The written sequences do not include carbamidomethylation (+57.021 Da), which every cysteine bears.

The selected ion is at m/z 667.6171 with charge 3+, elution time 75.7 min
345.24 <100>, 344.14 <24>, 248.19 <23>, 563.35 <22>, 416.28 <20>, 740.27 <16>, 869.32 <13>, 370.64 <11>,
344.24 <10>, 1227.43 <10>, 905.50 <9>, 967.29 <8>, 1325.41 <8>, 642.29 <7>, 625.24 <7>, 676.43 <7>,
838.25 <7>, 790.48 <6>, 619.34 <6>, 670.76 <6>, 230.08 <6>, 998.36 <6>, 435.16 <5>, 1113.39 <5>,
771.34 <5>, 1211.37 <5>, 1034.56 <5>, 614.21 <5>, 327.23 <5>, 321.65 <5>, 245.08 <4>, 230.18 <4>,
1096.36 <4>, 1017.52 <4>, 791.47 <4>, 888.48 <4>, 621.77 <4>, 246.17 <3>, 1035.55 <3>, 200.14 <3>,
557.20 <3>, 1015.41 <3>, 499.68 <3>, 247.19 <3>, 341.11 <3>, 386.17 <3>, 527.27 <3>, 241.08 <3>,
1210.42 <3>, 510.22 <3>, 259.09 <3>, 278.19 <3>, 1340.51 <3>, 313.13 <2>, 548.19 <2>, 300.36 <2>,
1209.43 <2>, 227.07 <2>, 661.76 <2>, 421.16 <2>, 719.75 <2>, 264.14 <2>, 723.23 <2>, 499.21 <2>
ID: R[Label:13C(6)]T[Phospho]PS[Phospho]DDEEDNLFAPPK[Label:2H(4)]
Conf.: 0.99
Also possible: -
Modifications: a heavy SILAC label on R1, phosphorylation on T2, phosphorylation on S4 and a SILAC label on K16
Chemical formula: C72[13C]6H117[2H]4N21O36P2
Calculated mass: 1999.8211 Da
Error: +4.2 ppm
Matched intensity: 81%
Cleavages seen: 11 of 15
Stretches of unproven order: R1-T2, P3-D5, P15-K16
Matched peaks: 345.24: y3, 344.14: b2, 248.19: y2, 563.35: y5, 416.28: y4, 740.27: b6-H3PO4, 869.32: b7-H3PO4, 370.64: b6-H3PO4++, 1227.43: b10-H3PO4, 905.50: y8, 967.29: b7, 1325.41: b10, 625.24: b5-H3PO4, 676.43: y6, 838.25: b6, 790.48: y7, 670.76: b11-H3PO4++, 230.08: internal DN, 998.36: b8-H3PO4, 435.16: b7-H3PO4++, 1113.39: b9-H3PO4, 1211.37: b9, 1034.56: y9, 614.21: b10-H3PO4++, 327.23: y3-H2O, 245.08: internal DE, 230.18: y2-H2O, 1017.52: y9-NH3, 888.48: y8-NH3, 246.17: b2-H3PO4, 557.20: b9-H3PO4++, 499.68: b8-H3PO4++, 241.08: internal EE-H2O, 510.22: b4-H3PO4, 259.09: internal EE, 1340.51: b11-H3PO4, 313.13: b5-H3PO4++, 227.07: internal DE-H2O, 719.75: b11++, 723.23: b5

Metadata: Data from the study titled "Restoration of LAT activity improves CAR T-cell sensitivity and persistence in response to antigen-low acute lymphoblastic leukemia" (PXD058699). The sample was sourced from Homo sapiens. Sample details: strain: Jurkat (CD22BBz CAR clone) co-incubated with NALM6; material: cells; time: 15 min co-incubation; extract: phosphopeptides (TiO2 and Fe-NTA enrichment); fraction: high pH fraction 6. The sample was digested using trypsin. The mass spectrometer used was Q Exactive HF-X, with HCD as the fragmentation method.